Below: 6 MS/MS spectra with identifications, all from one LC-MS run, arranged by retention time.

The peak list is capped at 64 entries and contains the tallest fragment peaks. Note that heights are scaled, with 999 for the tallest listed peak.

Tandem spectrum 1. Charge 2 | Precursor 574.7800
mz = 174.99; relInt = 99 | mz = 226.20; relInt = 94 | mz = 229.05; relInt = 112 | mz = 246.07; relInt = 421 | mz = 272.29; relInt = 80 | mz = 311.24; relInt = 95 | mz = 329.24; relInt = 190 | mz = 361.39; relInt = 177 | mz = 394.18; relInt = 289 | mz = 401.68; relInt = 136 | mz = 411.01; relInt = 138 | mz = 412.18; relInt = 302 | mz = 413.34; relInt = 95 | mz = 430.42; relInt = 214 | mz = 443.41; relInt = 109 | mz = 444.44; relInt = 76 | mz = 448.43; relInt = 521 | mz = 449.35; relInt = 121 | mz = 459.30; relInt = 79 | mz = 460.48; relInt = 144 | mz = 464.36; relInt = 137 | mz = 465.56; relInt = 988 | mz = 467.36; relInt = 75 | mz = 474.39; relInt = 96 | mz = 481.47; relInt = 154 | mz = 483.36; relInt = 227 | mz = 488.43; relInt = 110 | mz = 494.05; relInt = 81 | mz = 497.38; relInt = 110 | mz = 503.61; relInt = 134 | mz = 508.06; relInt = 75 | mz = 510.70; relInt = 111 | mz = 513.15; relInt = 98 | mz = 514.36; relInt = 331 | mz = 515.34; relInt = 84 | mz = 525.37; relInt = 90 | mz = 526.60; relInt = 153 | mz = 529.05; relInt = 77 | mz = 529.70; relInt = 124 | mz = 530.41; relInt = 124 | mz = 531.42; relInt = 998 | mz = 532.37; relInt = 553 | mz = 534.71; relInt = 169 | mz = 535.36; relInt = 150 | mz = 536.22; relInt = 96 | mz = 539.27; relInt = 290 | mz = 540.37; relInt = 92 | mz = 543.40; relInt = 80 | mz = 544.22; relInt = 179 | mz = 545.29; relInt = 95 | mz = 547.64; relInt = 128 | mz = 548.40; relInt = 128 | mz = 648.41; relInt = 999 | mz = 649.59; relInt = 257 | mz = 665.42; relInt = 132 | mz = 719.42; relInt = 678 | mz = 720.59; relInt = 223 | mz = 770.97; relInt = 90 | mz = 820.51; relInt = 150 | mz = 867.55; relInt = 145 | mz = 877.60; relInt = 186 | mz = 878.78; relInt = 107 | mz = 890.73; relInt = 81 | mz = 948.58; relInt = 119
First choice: EAAGTASLSDAR
Probability: 99%
Lower-ranked matches: none in contention
Theoretical neutral mass: 1147.5469 Da
Intensity explained: 40%
Precursor neutral mass: 1147.545 Da
Matched peaks: 246.07 -> y2, 272.29 -> b3, 311.24 -> b4-H2O, 329.24 -> b4, 361.39 -> y3, 411.01 -> y8 2+, 412.18 -> b5-H2O, 413.34 -> b5-H2O iso1, 448.43 -> y4, 449.35 -> y4 iso1, 483.36 -> b6-H2O, 543.40 -> y5-H2O, 648.41 -> y6, 649.59 -> y6 iso1, 719.42 -> y7, 720.59 -> y7 iso1, 820.51 -> y8, 877.60 -> y9, 878.78 -> y9 iso1, 948.58 -> y10

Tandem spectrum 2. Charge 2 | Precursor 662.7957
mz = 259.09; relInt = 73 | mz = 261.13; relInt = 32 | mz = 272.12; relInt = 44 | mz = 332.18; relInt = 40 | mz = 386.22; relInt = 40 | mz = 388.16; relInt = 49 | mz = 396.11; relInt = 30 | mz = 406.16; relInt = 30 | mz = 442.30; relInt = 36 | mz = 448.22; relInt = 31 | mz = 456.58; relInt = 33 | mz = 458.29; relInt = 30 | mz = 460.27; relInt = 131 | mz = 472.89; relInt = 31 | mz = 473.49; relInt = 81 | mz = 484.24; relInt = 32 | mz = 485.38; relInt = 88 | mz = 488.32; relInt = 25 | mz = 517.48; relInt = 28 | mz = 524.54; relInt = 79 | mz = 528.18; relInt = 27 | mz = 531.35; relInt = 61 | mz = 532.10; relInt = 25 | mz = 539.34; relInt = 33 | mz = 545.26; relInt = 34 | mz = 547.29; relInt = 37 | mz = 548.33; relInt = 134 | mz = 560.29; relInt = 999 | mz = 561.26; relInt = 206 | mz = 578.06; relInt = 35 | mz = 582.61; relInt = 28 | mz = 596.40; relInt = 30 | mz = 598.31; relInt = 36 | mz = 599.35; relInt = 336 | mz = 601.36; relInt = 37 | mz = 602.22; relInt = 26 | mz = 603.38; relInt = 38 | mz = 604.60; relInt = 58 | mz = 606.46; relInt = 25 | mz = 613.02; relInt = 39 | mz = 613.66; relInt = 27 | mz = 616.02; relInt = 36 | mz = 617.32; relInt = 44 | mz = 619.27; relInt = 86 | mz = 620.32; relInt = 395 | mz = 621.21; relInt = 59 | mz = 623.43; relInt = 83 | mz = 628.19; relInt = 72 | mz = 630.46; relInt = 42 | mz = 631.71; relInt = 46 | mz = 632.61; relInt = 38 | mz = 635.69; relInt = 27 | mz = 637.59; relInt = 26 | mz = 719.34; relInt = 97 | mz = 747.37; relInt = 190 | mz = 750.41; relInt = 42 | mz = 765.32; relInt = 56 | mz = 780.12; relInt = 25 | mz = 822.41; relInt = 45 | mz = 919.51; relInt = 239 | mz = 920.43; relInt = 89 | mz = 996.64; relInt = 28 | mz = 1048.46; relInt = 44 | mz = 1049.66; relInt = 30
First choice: EM(ox)EPYVSSNPR
Probability: 99%
Lower-ranked matches: none in contention
Theoretical neutral mass: 1323.5765 Da
Intensity explained: 45%
Precursor neutral mass: 1323.577 Da
Matched peaks: 259.09 -> b2-H2O, 272.12 -> y2, 386.22 -> y3, 388.16 -> b3-H2O, 406.16 -> b3, 460.27 -> y8 2+, 560.29 -> y5, 561.26 -> y5 iso1, 598.31 -> y10 2+, 747.37 -> b6-H2O, 765.32 -> b6, 822.41 -> y7, 919.51 -> y8, 920.43 -> y8 iso1, 1048.46 -> y9, 1049.66 -> y9 iso1

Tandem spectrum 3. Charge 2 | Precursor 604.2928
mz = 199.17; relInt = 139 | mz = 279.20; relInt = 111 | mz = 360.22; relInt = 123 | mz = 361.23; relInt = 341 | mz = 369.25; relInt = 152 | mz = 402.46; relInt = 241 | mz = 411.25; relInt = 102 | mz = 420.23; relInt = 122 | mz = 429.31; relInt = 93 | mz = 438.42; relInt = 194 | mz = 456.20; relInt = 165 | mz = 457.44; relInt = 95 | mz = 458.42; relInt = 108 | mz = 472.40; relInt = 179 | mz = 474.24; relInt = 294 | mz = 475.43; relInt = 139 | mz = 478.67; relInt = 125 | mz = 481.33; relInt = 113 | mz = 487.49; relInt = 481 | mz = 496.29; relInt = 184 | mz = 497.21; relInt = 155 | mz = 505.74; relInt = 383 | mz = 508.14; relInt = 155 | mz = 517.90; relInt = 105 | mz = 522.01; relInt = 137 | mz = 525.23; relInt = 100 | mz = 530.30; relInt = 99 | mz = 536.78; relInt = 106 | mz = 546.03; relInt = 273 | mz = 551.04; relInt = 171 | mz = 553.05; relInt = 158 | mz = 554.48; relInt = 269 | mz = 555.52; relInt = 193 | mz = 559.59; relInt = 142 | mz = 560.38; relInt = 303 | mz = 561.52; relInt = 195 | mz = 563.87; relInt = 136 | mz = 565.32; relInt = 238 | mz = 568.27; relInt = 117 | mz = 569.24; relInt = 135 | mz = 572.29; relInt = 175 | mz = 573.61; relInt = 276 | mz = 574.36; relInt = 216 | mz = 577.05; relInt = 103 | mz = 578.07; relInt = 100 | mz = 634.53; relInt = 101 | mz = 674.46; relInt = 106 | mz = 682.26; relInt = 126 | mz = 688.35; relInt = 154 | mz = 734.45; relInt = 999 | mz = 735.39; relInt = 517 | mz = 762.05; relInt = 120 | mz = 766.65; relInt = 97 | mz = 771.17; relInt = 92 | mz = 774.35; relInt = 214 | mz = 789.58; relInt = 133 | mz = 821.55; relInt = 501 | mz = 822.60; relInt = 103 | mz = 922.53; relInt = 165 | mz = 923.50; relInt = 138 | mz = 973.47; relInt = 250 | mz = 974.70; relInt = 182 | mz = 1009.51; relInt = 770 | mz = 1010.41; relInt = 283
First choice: VVSTSPEM(ox)WR
Probability: 99%
Lower-ranked matches: none in contention
Theoretical neutral mass: 1206.5703 Da
Intensity explained: 35%
Precursor neutral mass: 1206.571 Da
Matched peaks: 199.17 -> b2, 361.23 -> y2, 369.25 -> b4-H2O, 411.25 -> y6 2+, 474.24 -> b5, 508.14 -> y3, 734.45 -> y5, 735.39 -> y5 iso1, 821.55 -> y6, 822.60 -> y6 iso1, 922.53 -> y7, 1009.51 -> y8, 1010.41 -> y8 iso1

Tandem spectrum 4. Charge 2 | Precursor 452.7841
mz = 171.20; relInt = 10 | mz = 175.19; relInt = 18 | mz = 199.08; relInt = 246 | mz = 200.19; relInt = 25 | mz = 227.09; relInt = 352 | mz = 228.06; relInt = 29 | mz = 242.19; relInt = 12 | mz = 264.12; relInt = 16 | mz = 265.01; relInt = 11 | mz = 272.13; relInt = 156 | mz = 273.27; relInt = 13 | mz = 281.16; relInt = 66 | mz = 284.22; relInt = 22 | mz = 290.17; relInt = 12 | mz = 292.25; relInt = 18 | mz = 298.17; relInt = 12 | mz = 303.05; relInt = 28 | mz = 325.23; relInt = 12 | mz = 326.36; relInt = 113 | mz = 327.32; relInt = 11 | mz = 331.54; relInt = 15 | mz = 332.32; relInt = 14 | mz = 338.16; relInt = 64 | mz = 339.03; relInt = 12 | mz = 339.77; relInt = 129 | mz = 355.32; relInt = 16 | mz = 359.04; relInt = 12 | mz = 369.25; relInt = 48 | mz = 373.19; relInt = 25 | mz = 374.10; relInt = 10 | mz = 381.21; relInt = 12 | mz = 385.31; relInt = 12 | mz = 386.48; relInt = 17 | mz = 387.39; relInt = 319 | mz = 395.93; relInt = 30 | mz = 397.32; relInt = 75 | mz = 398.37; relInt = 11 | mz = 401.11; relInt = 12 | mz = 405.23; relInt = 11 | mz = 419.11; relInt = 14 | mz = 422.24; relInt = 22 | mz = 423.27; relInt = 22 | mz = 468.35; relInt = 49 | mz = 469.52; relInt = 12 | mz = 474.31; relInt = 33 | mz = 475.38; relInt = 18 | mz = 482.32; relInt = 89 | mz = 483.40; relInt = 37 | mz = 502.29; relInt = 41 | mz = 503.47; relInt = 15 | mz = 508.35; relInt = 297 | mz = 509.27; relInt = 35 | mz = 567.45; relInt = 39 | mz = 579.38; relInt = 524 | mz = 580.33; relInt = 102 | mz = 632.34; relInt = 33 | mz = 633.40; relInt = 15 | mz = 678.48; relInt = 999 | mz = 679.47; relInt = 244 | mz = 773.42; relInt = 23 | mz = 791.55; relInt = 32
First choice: LLVAAVYR
Probability: 99%
Lower-ranked matches: none in contention
Theoretical neutral mass: 903.5542 Da
Intensity explained: 65%
Precursor neutral mass: 903.554 Da
Matched peaks: 227.09 -> b2, 326.36 -> b3, 338.16 -> y2, 339.77 -> y6 2+, 397.32 -> b4, 398.37 -> b4 iso1, 468.35 -> b5, 469.52 -> b5 iso1, 508.35 -> y4, 509.27 -> y4 iso1, 567.45 -> b6, 579.38 -> y5, 580.33 -> y5 iso1, 678.48 -> y6, 679.47 -> y6 iso1, 791.55 -> y7

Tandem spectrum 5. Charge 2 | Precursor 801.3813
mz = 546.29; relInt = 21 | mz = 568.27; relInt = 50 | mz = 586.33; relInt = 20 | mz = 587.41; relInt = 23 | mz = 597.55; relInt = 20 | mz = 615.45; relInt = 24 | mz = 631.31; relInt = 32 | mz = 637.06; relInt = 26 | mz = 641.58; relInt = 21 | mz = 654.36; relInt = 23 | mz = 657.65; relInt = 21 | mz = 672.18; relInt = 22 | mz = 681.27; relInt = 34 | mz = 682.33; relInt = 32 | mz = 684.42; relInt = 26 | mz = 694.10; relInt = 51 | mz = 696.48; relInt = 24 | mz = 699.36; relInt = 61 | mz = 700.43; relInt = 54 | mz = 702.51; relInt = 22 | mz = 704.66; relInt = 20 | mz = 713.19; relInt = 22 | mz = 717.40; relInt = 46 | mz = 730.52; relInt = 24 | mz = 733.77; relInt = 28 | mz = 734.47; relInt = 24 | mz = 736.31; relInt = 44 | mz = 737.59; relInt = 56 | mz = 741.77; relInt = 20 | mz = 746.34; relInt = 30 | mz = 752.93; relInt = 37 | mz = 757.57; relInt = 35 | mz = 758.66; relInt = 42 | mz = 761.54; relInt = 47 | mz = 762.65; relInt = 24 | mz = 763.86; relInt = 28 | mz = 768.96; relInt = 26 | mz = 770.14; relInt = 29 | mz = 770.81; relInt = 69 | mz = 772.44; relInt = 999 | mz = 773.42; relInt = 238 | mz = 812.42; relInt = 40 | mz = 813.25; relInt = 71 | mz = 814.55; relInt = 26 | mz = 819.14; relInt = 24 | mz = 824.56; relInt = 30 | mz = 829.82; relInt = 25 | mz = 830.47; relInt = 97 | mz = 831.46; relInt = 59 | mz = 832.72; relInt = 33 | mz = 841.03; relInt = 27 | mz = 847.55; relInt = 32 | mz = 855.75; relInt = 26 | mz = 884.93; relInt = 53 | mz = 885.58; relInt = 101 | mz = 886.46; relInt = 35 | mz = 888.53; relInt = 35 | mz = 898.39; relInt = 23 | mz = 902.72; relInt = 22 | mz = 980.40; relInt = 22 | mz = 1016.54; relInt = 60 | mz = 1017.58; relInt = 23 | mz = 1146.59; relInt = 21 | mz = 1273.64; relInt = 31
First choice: SQLQEMIPEQQDR
Probability: 99%
Lower-ranked matches: none in contention
Theoretical neutral mass: 1600.7515 Da
Intensity explained: 55%
Precursor neutral mass: 1600.748 Da
Matched peaks: 546.29 -> y4, 568.27 -> b5-H2O, 586.33 -> b5, 699.36 -> b6-H2O, 717.40 -> b6, 772.44 -> y6, 773.42 -> y6 iso1, 812.42 -> b7-H2O, 830.47 -> b7, 831.46 -> b7 iso1, 885.58 -> y7, 886.46 -> y7 iso1, 1016.54 -> y8, 1017.58 -> y8 iso1, 1273.64 -> y10

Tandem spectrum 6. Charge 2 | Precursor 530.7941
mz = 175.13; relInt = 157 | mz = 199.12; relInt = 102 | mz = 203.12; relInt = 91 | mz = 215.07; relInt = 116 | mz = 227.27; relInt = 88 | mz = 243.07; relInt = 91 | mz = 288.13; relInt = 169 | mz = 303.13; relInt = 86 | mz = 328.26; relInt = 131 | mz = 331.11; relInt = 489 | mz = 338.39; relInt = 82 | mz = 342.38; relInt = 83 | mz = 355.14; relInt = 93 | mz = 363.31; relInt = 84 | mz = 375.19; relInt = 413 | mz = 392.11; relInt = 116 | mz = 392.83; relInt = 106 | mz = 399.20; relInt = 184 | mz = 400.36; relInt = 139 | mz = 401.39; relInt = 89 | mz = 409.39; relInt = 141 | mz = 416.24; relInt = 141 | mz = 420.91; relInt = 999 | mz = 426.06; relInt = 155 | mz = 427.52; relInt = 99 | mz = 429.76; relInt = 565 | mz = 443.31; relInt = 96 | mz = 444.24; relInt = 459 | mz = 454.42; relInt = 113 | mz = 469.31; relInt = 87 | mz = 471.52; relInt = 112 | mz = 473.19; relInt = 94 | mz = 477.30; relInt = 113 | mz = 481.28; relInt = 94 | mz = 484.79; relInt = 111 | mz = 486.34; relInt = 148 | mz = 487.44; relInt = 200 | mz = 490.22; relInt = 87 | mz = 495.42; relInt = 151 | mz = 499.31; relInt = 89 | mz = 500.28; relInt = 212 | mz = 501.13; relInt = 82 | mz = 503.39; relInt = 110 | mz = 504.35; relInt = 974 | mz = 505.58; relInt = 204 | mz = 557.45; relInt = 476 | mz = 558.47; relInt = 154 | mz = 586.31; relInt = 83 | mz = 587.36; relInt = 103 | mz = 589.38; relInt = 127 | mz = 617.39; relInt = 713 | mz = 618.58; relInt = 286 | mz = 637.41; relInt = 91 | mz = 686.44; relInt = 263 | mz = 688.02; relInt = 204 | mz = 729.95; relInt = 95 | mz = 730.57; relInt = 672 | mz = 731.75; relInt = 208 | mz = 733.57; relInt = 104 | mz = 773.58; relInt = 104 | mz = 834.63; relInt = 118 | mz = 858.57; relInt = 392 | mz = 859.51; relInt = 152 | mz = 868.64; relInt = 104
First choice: AMQLIESIR
Probability: 99%
Lower-ranked matches: none in contention
Theoretical neutral mass: 1059.5747 Da
Intensity explained: 54%
Precursor neutral mass: 1059.574 Da
Matched peaks: 175.13 -> y1 or a2, 203.12 -> b2, 288.13 -> y2, 303.13 -> a3, 331.11 -> b3, 375.19 -> y3, 429.76 -> y7 2+, 444.24 -> b4, 495.42 -> y8 2+, 504.35 -> y4, 557.45 -> b5, 558.47 -> b5 iso1, 617.39 -> y5, 618.58 -> y5 iso1, 686.44 -> b6, 730.57 -> y6, 731.75 -> y6 iso1, 773.58 -> b7, 858.57 -> y7, 859.51 -> y7 iso1

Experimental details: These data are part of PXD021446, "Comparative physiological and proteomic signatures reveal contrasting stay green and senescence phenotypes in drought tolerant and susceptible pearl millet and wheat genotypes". Species listed for the study: Triticum aestivum and [Pennisetum] glaucum subsp. monodii. Sample conditions: extract: total protein, SDS-PAGE pre-fractionated, in-gel tryptic digest. Proteins were digested with trypsin. The spectra come from LTQ Orbitrap Elite, and fragmentation was by CID. Fragment masses are of low resolution, good to about 0.5 m/z.